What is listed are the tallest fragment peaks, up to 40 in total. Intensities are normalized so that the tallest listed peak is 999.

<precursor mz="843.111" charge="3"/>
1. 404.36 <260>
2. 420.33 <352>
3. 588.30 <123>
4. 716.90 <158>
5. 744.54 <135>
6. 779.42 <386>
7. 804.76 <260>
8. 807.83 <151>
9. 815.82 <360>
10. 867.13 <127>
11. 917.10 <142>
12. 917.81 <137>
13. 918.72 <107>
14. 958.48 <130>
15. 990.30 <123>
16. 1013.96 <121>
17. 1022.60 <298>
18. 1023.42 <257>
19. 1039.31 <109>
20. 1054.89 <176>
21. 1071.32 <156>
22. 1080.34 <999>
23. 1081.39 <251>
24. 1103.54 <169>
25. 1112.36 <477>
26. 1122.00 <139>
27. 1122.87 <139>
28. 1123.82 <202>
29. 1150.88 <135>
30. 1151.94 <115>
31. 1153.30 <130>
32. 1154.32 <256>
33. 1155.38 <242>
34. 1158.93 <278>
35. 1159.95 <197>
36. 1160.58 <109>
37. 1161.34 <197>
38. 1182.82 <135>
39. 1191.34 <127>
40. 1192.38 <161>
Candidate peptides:
1. (itraq8)-DEM(ox)VATEQERTPLQQK(itraq8), 90%
Modified residues: an iTRAQ 8-plex tag on the N-terminus, oxidation on M3 and an iTRAQ 8-plex tag on K16 | Molecular formula: C92[13C]14H179N29[15N]2O37S | Calculated monoisotopic mass: 2526.3209 Da | Share of listed intensity explained: 14% | Cleavages seen: 6 of 15 | Observed mass: 2526.311 Da | Order not shown by the fragments: M3-V4, A5-E7, Q8-T11, P12-Q15
Fragment assignments:
420.33  b1
716.90  y9 2+
867.13  y12 2+
917.81  y5
990.30  y14 2+
1039.31  b15 2+
1054.89  y15 2+

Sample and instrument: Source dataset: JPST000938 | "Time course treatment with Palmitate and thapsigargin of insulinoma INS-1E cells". Material from Rattus rattus was analysed. Experimental condition: material: INS-1E insulinoma cells; strain: INS-1E. The protease here was trypsin. The instrument in this experiment was LTQ Orbitrap Velos; ions were fragmented by CID. Fragment m/z values are accurate only to about 0.5.